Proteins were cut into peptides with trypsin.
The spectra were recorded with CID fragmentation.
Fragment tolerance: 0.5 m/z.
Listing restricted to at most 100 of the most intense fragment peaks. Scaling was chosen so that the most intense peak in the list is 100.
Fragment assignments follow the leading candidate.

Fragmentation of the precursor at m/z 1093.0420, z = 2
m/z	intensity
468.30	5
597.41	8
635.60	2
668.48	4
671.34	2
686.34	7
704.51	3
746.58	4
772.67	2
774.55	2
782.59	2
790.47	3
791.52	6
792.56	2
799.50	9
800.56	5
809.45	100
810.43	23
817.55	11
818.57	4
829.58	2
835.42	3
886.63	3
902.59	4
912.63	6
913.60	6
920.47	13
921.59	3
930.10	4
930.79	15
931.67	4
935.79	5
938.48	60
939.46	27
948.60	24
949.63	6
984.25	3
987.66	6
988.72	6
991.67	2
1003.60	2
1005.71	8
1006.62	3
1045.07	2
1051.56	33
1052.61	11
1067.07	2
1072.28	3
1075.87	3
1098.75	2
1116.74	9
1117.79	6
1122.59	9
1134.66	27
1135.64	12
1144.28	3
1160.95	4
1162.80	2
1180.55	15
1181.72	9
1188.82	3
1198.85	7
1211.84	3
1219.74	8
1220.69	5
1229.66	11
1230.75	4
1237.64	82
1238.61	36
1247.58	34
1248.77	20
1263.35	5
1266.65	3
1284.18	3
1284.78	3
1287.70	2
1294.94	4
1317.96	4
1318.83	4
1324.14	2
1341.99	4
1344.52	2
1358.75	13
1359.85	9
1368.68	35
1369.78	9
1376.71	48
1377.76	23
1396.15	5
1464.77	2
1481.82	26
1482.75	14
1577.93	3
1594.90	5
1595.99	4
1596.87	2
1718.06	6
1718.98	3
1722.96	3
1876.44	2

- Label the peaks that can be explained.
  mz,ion
468.30,y4
597.41,y5
809.45,y7
938.48,y8
1051.56,y9
1180.55,y10
1237.64,y11
1368.68,y12
1481.82,y13
1594.90,y14
1722.96,y15
704.51,b6
817.55,b7
948.60,b8
1005.71,b9
1134.66,b10
1247.58,b11
1376.71,b12
791.52,y7-H2O
920.47,y8-H2O
1464.77,y13-NH3
799.50,b7-H2O
987.66,b9-H2O
1116.74,b10-H2O
1229.66,b11-H2O
1358.75,b12-H2O
792.56,y7-H2O isotope
810.43,y7 isotope
818.57,b7 isotope
921.59,y8-H2O isotope
939.46,y8 isotope
949.63,b8 isotope
1006.62,b9 isotope
1052.61,y9 isotope
1117.79,b10-H2O isotope
1135.64,b10 isotope
1181.72,y10 isotope
1238.61,y11 isotope
1248.77,b11 isotope
1359.85,b12-H2O isotope
1369.78,y12 isotope
1377.76,b12 isotope
1482.75,y13 isotope
1595.99,y14 isotope

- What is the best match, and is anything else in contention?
  TTLFQILMGEIEPDEGTYK 99%

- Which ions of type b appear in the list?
  b6, b7, b8, b9, b10, b11 and b12.

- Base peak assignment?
  m/z 809.45 is due to y7, that is, the last 7 residues (PDEGTYK), charge 1+.

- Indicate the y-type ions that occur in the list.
  y4, y5, y7, y8, y9, y10, y11, y12, y13, y14 and y15.